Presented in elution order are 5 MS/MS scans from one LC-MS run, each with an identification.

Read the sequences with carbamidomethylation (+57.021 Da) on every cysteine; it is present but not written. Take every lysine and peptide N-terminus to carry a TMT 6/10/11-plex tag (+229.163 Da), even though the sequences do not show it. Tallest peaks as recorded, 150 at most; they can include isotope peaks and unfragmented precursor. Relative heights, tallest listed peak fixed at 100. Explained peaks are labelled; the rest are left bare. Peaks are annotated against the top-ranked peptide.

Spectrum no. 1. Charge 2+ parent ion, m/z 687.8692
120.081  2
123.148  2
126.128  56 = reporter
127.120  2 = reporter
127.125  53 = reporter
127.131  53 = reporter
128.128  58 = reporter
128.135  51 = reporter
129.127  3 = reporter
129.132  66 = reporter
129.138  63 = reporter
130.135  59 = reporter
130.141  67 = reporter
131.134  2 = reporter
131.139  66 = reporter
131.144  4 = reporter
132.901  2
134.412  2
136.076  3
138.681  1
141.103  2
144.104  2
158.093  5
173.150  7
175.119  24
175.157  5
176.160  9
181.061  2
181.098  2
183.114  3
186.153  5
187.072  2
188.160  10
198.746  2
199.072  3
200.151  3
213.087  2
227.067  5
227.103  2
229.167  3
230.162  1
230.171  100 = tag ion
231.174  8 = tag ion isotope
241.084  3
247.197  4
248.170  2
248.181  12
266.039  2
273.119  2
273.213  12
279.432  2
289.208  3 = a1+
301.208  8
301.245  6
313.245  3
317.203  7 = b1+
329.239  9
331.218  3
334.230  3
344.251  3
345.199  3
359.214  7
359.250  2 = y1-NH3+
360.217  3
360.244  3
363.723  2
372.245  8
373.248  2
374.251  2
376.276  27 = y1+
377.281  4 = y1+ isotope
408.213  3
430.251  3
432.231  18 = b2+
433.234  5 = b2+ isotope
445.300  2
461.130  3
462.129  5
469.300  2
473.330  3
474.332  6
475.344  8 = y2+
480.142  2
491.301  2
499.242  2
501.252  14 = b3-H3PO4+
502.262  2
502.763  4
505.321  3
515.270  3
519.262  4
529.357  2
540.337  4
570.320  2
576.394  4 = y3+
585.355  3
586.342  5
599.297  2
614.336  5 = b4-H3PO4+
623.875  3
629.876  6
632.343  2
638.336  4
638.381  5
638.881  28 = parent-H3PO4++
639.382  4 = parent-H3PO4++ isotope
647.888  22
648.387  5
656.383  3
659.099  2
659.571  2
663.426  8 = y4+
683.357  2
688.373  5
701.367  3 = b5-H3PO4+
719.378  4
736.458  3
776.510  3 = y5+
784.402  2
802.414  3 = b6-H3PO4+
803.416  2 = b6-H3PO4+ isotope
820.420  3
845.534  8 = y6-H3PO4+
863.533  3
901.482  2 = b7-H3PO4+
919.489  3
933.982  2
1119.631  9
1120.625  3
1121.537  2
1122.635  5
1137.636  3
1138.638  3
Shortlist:
- SDS[Phospho]LSTVK (0.90)
- SDSLS[Phospho]TVK (0.05)
Positional isomers that this scan does not fully resolve.
Matched intensity: 69% | Protein's organism: Mus musculus

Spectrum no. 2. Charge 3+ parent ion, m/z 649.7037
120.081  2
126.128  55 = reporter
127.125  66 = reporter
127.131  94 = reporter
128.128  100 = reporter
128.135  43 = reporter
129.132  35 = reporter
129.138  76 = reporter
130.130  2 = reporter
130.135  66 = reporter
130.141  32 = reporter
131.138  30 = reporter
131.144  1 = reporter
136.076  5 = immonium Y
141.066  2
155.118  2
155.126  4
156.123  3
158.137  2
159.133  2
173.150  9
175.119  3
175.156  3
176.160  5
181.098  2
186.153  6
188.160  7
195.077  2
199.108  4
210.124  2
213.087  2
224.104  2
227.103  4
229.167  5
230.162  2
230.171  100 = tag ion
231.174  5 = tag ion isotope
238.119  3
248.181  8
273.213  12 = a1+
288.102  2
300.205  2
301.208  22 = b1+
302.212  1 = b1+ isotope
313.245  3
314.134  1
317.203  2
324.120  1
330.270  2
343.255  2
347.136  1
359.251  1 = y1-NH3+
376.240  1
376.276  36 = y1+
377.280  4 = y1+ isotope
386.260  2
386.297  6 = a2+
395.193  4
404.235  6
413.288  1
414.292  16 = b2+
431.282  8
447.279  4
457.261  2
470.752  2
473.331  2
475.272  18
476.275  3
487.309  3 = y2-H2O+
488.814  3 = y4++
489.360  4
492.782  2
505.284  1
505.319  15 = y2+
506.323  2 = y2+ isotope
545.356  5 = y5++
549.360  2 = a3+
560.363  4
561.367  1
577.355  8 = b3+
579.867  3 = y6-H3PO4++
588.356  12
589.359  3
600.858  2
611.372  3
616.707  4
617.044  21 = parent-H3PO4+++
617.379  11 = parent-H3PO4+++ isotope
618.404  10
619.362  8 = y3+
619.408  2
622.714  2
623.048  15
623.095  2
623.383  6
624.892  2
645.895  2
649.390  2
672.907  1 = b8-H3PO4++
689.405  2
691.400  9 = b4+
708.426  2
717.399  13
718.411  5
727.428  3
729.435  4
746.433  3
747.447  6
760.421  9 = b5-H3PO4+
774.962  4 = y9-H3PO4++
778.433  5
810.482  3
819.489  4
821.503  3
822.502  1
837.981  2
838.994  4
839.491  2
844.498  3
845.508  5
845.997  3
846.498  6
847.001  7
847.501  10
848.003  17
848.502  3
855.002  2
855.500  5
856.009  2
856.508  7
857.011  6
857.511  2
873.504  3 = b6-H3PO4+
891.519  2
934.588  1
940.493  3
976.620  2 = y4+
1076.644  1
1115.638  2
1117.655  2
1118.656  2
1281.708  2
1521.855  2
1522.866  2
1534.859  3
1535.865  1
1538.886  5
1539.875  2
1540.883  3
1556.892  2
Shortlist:
- ALYNS[Phospho]IKNEK (0.99)
Matched intensity: 69% | Protein's organism: Mus musculus

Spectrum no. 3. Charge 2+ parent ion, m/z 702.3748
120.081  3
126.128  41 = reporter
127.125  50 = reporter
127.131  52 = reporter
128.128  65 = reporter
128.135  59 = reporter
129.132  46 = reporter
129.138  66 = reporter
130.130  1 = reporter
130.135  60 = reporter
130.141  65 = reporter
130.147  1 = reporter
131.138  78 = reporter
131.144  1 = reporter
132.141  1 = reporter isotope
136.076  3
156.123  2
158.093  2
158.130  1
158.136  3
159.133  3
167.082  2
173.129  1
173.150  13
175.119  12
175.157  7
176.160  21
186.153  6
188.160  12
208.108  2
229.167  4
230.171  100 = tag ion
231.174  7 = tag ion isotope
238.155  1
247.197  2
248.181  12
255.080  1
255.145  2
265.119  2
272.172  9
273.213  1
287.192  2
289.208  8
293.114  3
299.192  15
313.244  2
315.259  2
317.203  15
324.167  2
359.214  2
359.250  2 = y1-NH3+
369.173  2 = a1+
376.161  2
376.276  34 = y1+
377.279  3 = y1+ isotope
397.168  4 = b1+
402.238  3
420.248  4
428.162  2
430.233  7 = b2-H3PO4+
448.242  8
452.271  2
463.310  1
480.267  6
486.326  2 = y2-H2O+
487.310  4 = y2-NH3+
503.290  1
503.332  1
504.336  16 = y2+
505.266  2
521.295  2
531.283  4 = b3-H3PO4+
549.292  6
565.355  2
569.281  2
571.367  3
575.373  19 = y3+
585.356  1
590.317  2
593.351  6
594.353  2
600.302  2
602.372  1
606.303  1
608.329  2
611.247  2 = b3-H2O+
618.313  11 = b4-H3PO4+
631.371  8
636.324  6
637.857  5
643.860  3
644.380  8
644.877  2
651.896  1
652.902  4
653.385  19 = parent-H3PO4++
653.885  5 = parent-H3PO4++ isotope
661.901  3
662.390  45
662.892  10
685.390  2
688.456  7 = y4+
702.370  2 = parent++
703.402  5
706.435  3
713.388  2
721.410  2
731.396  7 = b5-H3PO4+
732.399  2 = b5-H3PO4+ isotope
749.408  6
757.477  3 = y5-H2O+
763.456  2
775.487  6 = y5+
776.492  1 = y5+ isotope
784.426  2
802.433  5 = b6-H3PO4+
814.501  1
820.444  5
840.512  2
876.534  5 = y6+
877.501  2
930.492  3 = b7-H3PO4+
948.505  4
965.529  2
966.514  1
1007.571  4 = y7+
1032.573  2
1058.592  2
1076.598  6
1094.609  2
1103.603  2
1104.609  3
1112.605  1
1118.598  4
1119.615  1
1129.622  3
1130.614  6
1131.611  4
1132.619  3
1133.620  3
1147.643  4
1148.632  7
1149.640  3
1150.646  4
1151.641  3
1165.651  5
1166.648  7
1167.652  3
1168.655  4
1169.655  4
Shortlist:
- S[Phospho]MTSLAQK (0.95)
Matched intensity: 65% | Protein's organism: Mus musculus

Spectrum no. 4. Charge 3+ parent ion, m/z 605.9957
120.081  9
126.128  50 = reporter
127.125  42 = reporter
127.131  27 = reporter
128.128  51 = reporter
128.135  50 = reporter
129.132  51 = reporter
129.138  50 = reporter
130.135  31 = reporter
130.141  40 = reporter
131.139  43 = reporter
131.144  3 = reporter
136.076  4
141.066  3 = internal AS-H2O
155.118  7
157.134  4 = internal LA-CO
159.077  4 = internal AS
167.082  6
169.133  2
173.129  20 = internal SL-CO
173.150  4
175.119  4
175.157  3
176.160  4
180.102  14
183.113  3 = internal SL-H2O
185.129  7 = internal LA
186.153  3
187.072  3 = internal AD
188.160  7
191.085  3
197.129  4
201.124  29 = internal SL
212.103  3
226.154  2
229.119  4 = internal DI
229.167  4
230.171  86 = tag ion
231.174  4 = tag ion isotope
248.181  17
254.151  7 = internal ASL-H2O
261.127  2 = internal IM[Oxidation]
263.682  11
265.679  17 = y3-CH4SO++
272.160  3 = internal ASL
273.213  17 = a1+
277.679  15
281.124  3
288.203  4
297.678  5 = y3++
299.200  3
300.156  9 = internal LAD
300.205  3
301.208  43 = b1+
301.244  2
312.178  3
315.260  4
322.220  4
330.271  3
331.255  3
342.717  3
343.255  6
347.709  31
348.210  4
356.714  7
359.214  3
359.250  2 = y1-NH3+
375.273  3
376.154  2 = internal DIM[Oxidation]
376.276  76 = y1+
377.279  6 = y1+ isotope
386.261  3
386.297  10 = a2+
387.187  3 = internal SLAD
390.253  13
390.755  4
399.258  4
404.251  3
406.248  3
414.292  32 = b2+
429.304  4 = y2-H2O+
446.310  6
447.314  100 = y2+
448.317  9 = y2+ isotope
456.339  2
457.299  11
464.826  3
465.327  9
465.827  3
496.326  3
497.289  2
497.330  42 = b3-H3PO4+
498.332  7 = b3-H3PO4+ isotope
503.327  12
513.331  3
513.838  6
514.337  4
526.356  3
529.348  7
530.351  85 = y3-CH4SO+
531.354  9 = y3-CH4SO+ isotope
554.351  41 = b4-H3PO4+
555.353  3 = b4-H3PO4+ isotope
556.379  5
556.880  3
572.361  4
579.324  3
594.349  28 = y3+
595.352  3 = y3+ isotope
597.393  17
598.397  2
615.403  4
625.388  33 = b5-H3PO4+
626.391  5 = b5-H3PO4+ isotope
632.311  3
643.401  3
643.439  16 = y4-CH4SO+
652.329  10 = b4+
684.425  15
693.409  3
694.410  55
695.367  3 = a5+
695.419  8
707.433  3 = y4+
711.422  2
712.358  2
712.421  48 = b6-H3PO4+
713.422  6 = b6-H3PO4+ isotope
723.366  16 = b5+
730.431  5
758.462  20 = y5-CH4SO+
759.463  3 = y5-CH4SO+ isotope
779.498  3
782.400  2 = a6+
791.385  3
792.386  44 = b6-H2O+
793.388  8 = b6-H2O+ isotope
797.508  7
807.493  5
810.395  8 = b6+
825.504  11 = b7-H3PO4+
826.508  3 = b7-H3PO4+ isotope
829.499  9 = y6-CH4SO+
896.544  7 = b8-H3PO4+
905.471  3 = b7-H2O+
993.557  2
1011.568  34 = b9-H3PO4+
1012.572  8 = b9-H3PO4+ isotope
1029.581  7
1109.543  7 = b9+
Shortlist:
- AIT[Phospho]GASLADIM[Oxidation]AK (0.99)
Matched intensity: 75% | Protein's organism: Mus musculus

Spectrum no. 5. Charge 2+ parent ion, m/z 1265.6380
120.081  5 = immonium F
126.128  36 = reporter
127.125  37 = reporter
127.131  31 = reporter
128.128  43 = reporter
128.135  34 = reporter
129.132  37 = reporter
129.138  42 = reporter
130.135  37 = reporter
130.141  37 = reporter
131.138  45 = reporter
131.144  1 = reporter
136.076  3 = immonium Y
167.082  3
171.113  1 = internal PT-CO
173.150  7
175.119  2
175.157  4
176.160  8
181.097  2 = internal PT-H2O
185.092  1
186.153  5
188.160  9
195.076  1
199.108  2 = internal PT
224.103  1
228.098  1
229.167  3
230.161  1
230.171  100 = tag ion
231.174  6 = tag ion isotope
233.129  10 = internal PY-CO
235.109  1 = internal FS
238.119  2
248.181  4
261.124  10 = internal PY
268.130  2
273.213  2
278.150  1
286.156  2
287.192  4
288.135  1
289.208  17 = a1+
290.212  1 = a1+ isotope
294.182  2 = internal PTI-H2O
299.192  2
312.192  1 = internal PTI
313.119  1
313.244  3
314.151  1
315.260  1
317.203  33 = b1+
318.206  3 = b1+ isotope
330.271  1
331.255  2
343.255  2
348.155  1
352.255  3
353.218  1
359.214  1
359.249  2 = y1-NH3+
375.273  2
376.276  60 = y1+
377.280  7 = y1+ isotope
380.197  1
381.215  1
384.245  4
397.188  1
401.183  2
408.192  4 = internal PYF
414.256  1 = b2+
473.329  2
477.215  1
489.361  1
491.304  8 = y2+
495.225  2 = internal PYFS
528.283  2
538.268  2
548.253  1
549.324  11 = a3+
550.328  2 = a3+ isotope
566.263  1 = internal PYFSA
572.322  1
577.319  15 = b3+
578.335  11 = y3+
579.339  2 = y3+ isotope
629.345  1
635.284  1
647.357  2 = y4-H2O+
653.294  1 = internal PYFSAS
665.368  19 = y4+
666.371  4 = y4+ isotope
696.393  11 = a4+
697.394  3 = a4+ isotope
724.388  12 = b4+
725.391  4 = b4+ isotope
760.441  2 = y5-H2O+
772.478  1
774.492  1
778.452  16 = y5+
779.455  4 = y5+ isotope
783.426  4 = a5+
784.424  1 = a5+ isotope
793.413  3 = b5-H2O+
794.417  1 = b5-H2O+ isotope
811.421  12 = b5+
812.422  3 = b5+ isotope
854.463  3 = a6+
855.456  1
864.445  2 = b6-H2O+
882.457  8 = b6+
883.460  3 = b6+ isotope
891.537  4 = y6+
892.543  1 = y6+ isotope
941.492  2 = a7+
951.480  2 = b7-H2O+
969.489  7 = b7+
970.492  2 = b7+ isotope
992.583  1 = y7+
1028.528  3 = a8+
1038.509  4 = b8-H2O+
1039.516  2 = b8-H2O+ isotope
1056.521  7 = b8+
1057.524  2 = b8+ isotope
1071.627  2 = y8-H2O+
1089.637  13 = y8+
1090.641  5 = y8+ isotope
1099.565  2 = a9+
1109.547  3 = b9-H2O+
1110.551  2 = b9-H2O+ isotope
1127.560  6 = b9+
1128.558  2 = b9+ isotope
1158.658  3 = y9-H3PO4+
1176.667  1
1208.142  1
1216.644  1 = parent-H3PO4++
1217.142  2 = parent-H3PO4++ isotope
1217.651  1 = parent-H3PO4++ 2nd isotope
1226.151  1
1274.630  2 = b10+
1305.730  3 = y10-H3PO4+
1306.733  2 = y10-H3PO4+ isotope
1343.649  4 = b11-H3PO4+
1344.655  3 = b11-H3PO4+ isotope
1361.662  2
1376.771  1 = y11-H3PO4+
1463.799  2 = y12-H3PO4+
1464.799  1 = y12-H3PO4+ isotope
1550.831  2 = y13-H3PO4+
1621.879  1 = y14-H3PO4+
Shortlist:
- SPYFSASSAFS[Phospho]PTILSSDK (0.99)
Matched intensity: 89% | Protein's organism: Mus musculus

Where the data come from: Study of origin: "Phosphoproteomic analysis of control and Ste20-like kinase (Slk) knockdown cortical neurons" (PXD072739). In terms of species, the sample is from Mus musculus. The study asks which phosphorylation sites in mouse cortical neurons depend on the kinase SLK. Cultured neurons were transduced with control or shRNA against Slk lentivirus (5 replicates each), TMT10plex-labelled, combined, phospho-enriched and fractionated, so each run holds all conditions mixed. The sample: material: cultured cortical neurons; time: 14-15 days in vitro; medium: Basal Medium Eagle with B-27, FBS, glucose, L-glutamine; extract: phosphopeptide enrichment; mixed conditions: control vector (channels 126-128C) and Slk knockdown shRNA (channels 129N-131). The sample was digested using trypsin. How were the spectra acquired? On Q Exactive, using HCD.